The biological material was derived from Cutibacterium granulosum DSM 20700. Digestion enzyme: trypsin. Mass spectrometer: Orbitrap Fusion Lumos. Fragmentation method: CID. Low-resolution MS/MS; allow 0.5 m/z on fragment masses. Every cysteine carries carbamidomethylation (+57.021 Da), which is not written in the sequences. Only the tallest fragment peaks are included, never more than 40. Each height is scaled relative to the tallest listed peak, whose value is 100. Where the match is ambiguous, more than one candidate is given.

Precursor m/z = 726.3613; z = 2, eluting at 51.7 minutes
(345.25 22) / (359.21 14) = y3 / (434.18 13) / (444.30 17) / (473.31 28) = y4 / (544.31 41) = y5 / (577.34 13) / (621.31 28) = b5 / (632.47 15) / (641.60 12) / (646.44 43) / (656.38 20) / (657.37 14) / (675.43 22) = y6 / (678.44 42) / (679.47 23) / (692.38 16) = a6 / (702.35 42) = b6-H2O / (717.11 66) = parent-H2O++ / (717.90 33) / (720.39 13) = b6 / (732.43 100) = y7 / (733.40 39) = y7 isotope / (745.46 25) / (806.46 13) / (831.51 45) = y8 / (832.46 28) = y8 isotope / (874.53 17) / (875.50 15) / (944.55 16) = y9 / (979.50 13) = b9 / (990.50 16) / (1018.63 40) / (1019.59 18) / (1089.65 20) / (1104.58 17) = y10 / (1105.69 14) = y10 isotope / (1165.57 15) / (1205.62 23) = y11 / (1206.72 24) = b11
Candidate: M[Oxidation]VTCLVGMANLAR
Posterior probability: 99%
Molecular formula: C59H106N18O18S3 | Share of listed intensity explained: 57% | Backbone bonds with an ion: 10 of 12 | Neutral mass: 1450.708 Da